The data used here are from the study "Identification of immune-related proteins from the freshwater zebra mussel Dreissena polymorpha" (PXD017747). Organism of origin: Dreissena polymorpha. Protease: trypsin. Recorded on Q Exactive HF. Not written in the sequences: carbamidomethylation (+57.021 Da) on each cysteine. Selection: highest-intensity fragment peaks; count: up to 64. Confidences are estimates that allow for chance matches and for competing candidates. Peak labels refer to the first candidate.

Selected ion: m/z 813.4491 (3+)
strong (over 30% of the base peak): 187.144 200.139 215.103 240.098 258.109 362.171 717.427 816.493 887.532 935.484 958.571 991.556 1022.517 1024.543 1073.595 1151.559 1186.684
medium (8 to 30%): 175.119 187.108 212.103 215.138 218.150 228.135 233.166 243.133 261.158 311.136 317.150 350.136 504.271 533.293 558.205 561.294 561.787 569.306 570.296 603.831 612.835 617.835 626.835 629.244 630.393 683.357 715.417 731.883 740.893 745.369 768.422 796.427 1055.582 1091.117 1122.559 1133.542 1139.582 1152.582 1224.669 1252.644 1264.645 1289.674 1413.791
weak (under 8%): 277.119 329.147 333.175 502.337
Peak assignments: no ion series assigned
Best hit: unidentified
Observed mass: 2437.325 Da